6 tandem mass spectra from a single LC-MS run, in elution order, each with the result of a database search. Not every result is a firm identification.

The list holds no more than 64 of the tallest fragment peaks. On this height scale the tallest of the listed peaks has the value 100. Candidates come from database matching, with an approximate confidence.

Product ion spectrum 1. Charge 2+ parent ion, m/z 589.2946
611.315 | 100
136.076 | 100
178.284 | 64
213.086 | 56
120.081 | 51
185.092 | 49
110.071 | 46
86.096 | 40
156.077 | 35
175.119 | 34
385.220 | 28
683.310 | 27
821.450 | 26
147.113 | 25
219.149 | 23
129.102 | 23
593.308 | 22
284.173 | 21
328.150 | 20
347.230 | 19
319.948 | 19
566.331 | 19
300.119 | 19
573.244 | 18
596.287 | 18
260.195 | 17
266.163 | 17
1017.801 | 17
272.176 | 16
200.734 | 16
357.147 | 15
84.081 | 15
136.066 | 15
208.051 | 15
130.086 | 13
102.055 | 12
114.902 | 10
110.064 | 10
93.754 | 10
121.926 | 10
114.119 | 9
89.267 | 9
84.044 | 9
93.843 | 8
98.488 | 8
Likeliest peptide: PDSGPLPETHK, probability 99%
Matched peaks: y1 = 147.113, y2 = 284.173, y3 = 385.220, y5 = 611.315, y7 = 821.450, b2 = 213.086, b3 = 300.119, y1-H2O = 129.102, y1-NH3 = 130.086, y2-H2O = 266.163, y5-H2O = 593.308, a2 = 185.092, internal-PET = 328.150, immonium E-H2O = 84.044, immonium K-NH3 = 84.081, immonium L/I = 86.096, immonium E = 102.055, immonium H = 110.071

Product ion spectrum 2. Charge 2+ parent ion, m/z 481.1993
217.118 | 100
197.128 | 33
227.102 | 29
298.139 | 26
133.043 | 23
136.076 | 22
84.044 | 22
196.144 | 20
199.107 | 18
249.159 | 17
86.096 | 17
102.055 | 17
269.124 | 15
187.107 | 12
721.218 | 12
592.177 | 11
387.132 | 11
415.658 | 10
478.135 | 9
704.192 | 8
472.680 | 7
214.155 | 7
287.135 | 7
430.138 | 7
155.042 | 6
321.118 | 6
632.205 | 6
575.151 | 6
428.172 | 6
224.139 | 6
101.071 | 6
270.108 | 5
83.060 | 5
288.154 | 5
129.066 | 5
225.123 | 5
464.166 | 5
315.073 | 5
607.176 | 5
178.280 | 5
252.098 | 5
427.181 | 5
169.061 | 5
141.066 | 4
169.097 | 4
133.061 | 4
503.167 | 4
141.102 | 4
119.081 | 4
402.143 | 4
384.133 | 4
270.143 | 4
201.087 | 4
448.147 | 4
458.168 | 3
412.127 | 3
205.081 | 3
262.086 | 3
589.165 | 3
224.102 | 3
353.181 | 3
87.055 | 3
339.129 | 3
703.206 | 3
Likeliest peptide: EGTC[Carbamidomethyl]PEAPT, probability 65%; anything else, probability 35%
Matched peaks: y2 = 217.118, y3 = 288.154, b4 = 448.147, y2-H2O = 199.107, y3-H2O = 270.143, b2-H2O = 169.061, b3-H2O = 270.108, b4-H2O = 430.138, a1 = 102.055, parent-NH3 2+ = 472.680, internal-PEA = 298.139, internal-C[Carbamidomethyl]PE = 387.132, internal-C[Carbamidomethyl]PEA = 458.168, immonium E-H2O = 84.044, immonium C(cam) = 133.043

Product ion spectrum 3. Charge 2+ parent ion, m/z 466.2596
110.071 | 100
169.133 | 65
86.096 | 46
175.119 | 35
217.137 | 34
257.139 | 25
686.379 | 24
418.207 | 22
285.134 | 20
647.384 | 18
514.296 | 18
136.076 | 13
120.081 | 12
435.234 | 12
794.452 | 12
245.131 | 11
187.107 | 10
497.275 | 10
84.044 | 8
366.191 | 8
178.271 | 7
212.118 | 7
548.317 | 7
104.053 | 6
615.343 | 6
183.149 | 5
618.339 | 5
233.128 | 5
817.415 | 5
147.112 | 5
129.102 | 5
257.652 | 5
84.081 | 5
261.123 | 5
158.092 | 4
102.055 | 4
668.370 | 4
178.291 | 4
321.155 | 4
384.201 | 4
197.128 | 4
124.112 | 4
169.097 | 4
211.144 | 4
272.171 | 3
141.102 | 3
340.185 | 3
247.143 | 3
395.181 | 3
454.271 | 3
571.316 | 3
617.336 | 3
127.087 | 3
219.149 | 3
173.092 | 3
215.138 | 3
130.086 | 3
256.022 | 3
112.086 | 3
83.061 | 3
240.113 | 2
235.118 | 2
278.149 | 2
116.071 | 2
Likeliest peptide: HFVIPYR, probability 98%
Matched peaks: y1 = 175.119, y3 = 435.234, y4 = 548.317, y5 = 647.384, y6 = 794.452, b2 = 285.134, b3 = 384.201, y1-NH3 = 158.092, y2-NH3 = 321.155, y3-NH3 = 418.207, b3-H2O = 366.191, a2 = 257.139, internal-IP-CO = 183.149, internal-IP = 211.144, internal-FV-CO = 219.149, internal-PY-CO = 233.128, internal-FV = 247.143, internal-PY = 261.123, immonium L/I = 86.096, immonium H = 110.071, immonium R-NH3 = 112.086, immonium F = 120.081, immonium Y = 136.076

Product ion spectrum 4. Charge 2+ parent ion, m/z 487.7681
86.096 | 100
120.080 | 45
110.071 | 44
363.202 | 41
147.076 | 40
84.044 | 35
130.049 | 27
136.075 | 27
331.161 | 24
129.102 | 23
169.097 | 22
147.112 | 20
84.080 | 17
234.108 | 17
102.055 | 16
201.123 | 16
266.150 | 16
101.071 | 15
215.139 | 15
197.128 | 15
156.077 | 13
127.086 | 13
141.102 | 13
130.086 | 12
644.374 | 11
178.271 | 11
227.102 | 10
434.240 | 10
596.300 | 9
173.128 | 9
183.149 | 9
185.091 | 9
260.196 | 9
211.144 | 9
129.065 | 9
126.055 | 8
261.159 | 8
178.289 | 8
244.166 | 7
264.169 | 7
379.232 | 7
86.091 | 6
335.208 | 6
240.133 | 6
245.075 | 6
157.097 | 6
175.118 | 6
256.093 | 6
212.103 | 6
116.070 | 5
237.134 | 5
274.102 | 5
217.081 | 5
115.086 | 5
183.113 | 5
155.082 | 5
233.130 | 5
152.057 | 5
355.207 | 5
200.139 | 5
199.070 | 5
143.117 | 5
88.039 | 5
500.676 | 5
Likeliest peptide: APLPPPAPSQ, probability 95%
Matched peaks: y1 = 147.076, y2 = 234.108, y3 = 331.161, y6 = 596.300, b2 = 169.097, b4 = 379.232, b7 = 644.374, y1-H2O = 129.065, y1-NH3 = 130.049, y2-NH3 = 217.081, b3-H2O = 264.169, a2 = 141.102, internal-PPA = 266.150, internal-PPPA = 363.202, immonium Q-NH3 = 84.044, immonium L/I = 86.096, immonium Q = 101.071

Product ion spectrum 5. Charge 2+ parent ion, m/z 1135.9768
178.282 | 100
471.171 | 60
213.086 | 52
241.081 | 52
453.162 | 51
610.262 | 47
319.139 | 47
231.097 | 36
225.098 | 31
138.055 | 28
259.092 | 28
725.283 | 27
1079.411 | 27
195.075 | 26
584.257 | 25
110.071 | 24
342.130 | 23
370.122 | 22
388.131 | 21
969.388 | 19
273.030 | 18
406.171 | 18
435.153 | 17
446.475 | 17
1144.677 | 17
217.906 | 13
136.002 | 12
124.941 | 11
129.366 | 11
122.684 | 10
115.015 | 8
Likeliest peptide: EEETIVC[Carbamidomethyl]NTVQNEDGFSHY, probability 90%
Matched peaks: y2 = 319.139, y3 = 406.171, y5 = 610.262, y6 = 725.283, b2 = 259.092, b3 = 388.131, y9-NH3 = 1079.411, b2-H2O = 241.081, b3-H2O = 370.122, b4-H2O = 471.171, b5-H2O = 584.257, a2 = 231.097, internal-SH = 225.098, immonium H = 110.071

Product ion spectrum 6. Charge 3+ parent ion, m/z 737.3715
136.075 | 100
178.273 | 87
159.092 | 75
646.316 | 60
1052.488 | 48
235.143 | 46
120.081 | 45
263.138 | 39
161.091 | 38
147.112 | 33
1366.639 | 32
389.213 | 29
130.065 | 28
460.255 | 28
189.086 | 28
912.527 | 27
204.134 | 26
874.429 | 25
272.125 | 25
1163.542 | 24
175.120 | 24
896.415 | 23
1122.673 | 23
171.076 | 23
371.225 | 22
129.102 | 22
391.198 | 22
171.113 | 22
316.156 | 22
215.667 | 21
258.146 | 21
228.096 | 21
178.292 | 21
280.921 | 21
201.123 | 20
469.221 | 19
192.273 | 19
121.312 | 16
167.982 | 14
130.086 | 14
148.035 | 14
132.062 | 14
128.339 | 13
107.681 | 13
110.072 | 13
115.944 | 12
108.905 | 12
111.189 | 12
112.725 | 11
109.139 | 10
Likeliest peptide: TSTASGLLLWQGVEVGEAGQGK, carrying a sodium ion in place of a proton (+21.982 Da) at an undetermined site, probability 40%; anything else, probability 60%
Matched peaks: y1 = 147.112, y2 = 204.134, y4 = 389.213, y5 = 460.255, y7 = 646.316, y9 = 896.415, y11 = 1052.488, y13 = 1366.639, b2 = 189.086, y1-H2O = 129.102, y1-NH3 = 130.086, y12-NH3 = 1163.542, b2-H2O = 171.076, b3-H2O = 272.125, a2 = 161.091, internal-SGL = 258.146, internal-SGLL = 371.225, immonium W = 159.092

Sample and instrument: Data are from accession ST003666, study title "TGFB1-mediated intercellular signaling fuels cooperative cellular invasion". Organism(s): Homo sapiens. The study asks how leader and follower cell subpopulations, isolated from a collectively invading cancer cell population by image-guided selection (SaGA), communicate during cooperative invasion. Conditioned media from the two subpopulations were compared by label-free proteomics to define differences in their secreted proteins. Conditions of this sample: material: conditioned medium; strain: follower subpopulation. The digest was prepared with trypsin. Recorded with HCD fragmentation (instrument: Thermo Orbitrap Fusion Lumos Tribrid).